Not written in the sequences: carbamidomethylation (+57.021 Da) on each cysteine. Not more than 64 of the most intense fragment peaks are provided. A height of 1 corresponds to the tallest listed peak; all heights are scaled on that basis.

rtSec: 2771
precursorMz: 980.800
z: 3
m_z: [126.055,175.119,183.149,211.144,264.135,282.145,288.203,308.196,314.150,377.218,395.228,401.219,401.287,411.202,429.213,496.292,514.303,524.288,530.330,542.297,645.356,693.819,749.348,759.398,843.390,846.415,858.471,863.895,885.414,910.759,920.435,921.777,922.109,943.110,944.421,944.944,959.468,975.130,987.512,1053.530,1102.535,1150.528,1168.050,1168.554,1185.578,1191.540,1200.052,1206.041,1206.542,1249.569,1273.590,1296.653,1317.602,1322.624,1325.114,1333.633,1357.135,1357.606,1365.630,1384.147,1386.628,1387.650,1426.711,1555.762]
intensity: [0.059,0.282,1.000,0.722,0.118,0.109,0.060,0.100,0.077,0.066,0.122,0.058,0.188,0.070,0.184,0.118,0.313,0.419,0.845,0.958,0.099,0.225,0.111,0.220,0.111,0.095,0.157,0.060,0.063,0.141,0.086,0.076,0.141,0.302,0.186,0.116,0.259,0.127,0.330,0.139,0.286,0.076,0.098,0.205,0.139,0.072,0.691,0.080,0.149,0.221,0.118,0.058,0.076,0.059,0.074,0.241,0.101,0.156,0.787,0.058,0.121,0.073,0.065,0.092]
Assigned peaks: a2 at 183.15; b5 at 542.30; y4 at 530.33; y23++ at 1365.63; b2 at 211.14; y20++ at 1200.05; b5-H2O at 524.29; y8 at 987.51; a5 at 514.30; y24+++ at 943.11; y9 at 1102.54; y1 at 175.12; prec-CH4SO+++ at 959.47; y23-CH4SO++ at 1333.63; y11++ at 693.82; y10 at 1249.57; y6 at 759.40; y20-CH4SO++ iso1 at 1168.55; y3 at 401.29; internal PPSF at 429.21; y7 at 858.47; b21++ iso1 at 1206.54; y23+++ at 910.76; b10 at 1053.53; y10-CH4SO at 1185.58; prec-NH3+++ at 975.13; b4 at 395.23; y11 at 1386.63; internal PPS-H2O at 264.14; y21++ at 1273.59; internal PPS at 282.15; b3 at 308.20; y5 at 645.36; y20-CH4SO++ at 1168.05; b15++ at 846.42; b21++ at 1206.04; y20-NH3++ at 1191.54; b4-H2O at 377.22; b13 at 1426.71; y2 at 288.20
Leading candidate: LPPSFPGNKDELMQHM(+15.99)DEVNDELIR
ID confidence: 98%
Mods: oxidation on M16; Intensity explained: 83%; Residues whose order the peaks leave open: P6-D10, E11-M13

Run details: The sample derives from Homo sapiens. Protein cleavage by trypsin. Fragmented using HCD.